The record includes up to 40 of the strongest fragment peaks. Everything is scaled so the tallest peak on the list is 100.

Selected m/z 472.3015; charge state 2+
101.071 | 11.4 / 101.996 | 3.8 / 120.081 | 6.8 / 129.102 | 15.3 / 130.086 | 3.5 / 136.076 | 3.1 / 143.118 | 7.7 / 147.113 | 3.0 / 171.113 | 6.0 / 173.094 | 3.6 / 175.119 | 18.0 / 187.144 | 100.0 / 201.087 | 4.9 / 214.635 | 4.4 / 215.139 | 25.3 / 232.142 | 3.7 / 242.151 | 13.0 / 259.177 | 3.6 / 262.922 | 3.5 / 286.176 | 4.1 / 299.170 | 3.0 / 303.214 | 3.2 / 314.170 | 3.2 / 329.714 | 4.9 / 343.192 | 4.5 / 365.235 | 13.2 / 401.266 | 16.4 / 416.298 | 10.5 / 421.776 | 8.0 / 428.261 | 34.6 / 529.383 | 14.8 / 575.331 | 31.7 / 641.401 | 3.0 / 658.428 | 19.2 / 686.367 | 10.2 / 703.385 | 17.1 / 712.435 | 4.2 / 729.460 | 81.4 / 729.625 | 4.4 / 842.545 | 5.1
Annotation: 175.119 is y1 +R | 303.214 is y2 +K | 416.298 is y3 +I | 529.383 is y4 +I | 658.428 is y5 +E | 329.714 is y5++ | 729.460 is y6 +A | 365.235 is y6++ | 842.545 is y7 +L | 421.776 is y7++ | 215.139 is b2 +TL | 286.176 is b3 +A | 641.401 is y5-NH3 | 712.435 is y6-NH3 | 187.144 is a2 | 173.094 is int AE-CO | 201.087 is int AE | 314.170 is int LAE
Top candidate: TLAEIIKR, probability 0.99
Mods: none; Error: +2.4 ppm; Share of listed intensity explained: 61%; Bond coverage: 7 of 7; Measured neutral mass: 942.588 Da; Specificity: one end was not made by the enzyme

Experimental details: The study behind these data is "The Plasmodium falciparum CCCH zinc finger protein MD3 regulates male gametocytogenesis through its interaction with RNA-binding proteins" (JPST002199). The sample: organism: Plasmodium falciparum. The peptides result from digestion with trypsin. How were the ions fragmented? By HCD.